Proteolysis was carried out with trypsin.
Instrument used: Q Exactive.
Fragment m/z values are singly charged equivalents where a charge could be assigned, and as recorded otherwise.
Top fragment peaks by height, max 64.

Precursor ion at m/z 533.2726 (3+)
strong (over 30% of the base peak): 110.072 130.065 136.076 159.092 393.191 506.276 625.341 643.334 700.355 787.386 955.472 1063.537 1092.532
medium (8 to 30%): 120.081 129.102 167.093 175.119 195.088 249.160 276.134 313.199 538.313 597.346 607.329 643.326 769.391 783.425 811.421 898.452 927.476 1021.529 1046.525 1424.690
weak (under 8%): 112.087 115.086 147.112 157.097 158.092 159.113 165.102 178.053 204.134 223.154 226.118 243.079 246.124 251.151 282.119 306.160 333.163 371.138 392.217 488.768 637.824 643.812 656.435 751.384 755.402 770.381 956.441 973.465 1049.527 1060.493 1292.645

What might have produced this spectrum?
[Carbamyl]-IRPQSWSGHIAM[Oxidation]R
Match probability: 90%

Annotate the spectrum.
y1 (175.119); y3 (393.191); y4 (506.276); y5 (643.334); y6 (700.355); y7 (787.386); y8 (973.465); y9 (1060.493); b1 (157.097); b2 (313.199); b4 (538.313); b5 (625.341); b6 (811.421); b7 (898.452); b8 (955.472); b9 (1092.532); y1-NH3 (158.092); y8-NH3 (956.441); y12-NH3 (1424.690); b5-H2O (607.329); a1 (129.102); a5 (597.346); a6 (783.425); a8 (927.476); internal-GH-CO (167.093); internal-GH (195.088); internal-HI-CO (223.154); internal-PQ (226.118); internal-HI (251.151); internal-SGH (282.119); imm H (110.072); imm R-NH3 (112.087); imm W (159.092)